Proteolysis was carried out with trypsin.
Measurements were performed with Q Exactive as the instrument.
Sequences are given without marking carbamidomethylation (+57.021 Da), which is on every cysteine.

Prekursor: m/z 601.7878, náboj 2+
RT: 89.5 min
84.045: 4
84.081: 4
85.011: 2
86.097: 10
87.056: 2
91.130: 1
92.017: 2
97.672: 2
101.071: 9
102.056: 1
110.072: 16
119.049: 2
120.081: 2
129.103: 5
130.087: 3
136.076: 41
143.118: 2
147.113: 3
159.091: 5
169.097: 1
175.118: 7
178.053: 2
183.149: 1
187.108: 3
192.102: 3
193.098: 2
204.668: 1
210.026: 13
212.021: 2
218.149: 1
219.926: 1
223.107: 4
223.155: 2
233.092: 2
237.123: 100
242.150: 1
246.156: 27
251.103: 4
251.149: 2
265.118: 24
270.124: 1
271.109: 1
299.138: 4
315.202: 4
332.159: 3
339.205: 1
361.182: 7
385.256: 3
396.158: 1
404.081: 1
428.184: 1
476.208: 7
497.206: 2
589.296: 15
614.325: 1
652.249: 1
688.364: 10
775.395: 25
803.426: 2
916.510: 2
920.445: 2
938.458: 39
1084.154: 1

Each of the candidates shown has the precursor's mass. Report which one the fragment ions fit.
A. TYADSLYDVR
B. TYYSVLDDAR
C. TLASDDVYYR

B fits best. Count of matched b and y ions: 3 for A, 10 for B and 1 for C.

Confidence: very strong
Ions assigned:
86.097  immonium L/I
136.076  immonium Y
169.097  int(SV-H2O)
175.118  y1+
187.108  int(SV)
223.107  int(YS-CO)
233.092  int(YS-H2O)
237.123  a2+
246.156  y2+
251.103  int(YS)
265.118  b2+
361.182  y3+
428.184  b3+
476.208  y4+
497.206  b4-H2O+
589.296  y5+
688.364  y6+
775.395  y7+
920.445  y8-H2O+
938.458  y8+